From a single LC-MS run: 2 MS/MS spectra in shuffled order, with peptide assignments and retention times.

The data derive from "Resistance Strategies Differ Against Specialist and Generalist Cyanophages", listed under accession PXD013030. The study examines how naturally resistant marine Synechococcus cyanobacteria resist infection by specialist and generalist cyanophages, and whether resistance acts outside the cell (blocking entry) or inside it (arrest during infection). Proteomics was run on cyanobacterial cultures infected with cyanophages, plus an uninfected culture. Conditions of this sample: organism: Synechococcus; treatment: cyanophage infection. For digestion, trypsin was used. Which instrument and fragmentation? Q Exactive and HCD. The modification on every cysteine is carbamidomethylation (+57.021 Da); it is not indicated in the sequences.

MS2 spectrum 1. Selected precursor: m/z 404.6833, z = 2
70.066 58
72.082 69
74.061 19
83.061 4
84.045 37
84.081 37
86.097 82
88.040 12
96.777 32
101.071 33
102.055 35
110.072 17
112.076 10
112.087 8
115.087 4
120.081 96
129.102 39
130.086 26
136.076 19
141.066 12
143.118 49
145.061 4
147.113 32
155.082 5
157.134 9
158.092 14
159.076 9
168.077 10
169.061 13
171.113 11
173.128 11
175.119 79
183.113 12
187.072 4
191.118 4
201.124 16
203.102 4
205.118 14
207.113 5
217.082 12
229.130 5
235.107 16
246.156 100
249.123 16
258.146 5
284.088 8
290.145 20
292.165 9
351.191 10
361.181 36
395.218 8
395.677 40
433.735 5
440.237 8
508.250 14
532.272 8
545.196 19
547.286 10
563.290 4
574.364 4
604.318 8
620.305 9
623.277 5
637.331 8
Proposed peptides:
1. QGDFDAR - 0.99
Fragment annotation: {"Imm-Q-17": 84.045, "Imm-D": 88.040, "a1": 101.071, "Imm-R-17": 112.087, "Imm-F": 120.081, "a2": 158.092, "b2-18": 168.077, "b2-17": 169.061, "y1": 175.119, "y2-17": 229.130, "y2": 246.156, "b3-17": 284.088, "y3": 361.181, "prec-18^2": 395.677, "y4": 508.250, "b5-18": 545.196, "y5": 623.277}
Retention time: 50.5 min

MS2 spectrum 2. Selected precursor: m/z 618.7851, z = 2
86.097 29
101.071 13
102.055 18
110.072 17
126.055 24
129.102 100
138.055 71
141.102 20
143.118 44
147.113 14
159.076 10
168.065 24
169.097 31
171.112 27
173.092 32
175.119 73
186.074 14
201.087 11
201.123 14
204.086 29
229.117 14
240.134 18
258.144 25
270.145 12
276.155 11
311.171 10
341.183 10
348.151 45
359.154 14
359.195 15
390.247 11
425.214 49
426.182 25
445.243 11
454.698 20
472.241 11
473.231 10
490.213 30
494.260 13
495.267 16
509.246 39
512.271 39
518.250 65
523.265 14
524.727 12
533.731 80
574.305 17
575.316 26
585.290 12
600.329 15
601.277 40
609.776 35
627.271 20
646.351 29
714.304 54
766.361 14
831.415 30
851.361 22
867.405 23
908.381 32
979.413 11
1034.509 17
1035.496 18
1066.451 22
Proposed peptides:
1. GISAGHSSN(+0.98)SYR - 0.98
Fragment annotation: {"Imm-L/I": 86.097, "Imm-H": 110.072, "a2": 143.118, "b2": 171.112, "y1": 175.119, "b3-18": 240.134, "b3": 258.144, "b4-18": 311.171, "y3": 425.214, "y7^2": 426.182, "y8^2": 454.698, "y9^2": 490.213, "a6": 495.267, "b6": 523.265, "y10-18^2": 524.727, "y10^2": 533.731, "prec-18^2": 609.776, "y5": 627.271, "y6": 714.304, "y7": 851.361, "y8": 908.381, "y9": 979.413, "y10": 1066.451}
Retention time: 48.6 min